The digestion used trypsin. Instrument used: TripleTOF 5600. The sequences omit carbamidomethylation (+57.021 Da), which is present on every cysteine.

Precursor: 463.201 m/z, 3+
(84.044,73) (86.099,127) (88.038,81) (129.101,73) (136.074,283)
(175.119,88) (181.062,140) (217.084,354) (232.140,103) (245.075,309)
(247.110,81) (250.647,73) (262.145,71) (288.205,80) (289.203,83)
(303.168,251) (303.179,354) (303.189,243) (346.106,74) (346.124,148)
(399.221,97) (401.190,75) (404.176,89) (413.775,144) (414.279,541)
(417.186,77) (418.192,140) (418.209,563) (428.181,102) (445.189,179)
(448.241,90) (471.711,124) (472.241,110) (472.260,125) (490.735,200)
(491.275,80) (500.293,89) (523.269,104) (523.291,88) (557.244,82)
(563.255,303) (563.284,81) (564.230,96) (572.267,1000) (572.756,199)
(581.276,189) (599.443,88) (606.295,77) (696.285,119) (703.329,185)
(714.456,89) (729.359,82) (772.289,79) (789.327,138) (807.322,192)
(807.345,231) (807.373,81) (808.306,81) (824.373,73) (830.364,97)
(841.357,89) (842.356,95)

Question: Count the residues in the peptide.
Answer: A total of 11 residues.

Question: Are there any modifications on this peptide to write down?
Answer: Modifications to report: none.

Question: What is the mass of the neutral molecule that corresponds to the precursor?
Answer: The calculation (m/z − 1.00728) × 3 returns 1386.581 Da.

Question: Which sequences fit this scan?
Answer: DEYRQDYDAGR
Confidence: 0.99

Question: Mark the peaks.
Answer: 84.044 (imm. E-H2O), 88.038 (a1+), 136.074 (imm. Y), 175.119 (y1+), 217.084 (a2+), 232.140 (y2+), 245.075 (b2+), 303.179 (y3+), 418.209 (y4+), 490.735 (y8++), 563.255 (y5-H2O+), 564.230 (b4+), 572.267 (y9++), 581.276 (y5+), 696.285 (y6+), 789.327 (b6-H2O+), 807.322 (b6+)

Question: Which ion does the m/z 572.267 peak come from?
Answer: For m/z 572.267, the assignment is y9++: the last 9 residues (YRQDYDAGR), charge 2+.